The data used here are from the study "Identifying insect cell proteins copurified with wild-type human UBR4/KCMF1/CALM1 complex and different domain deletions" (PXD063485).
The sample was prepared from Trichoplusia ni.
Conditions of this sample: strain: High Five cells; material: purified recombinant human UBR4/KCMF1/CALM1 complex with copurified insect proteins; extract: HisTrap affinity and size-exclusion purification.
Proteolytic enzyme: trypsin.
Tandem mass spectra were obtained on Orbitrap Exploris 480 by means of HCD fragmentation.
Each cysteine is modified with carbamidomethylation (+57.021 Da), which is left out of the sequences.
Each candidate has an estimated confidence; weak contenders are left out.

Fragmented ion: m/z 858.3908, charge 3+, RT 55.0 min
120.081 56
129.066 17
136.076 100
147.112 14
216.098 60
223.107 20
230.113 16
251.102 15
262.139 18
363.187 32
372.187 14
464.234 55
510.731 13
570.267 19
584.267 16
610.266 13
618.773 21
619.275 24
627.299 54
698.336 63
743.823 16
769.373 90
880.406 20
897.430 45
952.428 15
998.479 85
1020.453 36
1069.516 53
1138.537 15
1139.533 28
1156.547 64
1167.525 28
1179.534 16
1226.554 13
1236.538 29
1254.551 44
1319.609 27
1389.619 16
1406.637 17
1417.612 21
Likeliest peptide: TNSSVRTCNFSYSATQAAYTTDK (prob. 99%)
Modifications: only the fixed ones | Matched intensity: 95% | Bonds covered: 15 of 22 | Measured neutral mass: 2572.151 Da
Explained peaks:
120.081 56 Imm-F
129.066 17 ?
136.076 100 Imm-Y
147.112 14 y1
216.098 60 b2
223.107 20 internal SY-CO
230.113 16 internal TQ
251.102 15 internal SY
262.139 18 y2
363.187 32 y3
372.187 14 internal ATQA
464.234 55 y4
510.731 13 b9++
570.267 19 y11-NH3++
584.267 16 b10++
610.266 13 y5-NH3
618.773 21 b11-H2O++
619.275 24 b11-H2O++ 13C
627.299 54 y5
698.336 63 y6
743.823 16 b13-H2O++
769.373 90 y7
880.406 20 y8-NH3
897.430 45 y8
952.428 15 ?
998.479 85 y9
1020.453 36 b9
1069.516 53 y10
1138.537 15 y11-H2O
1139.533 28 a10
1156.547 64 y11
1167.525 28 b10
1179.534 16 y21++
1226.554 13 a11
1236.538 29 ?
1254.551 44 b11
1319.609 27 y12
1389.619 16 y13-NH3
1406.637 17 y13
1417.612 21 b12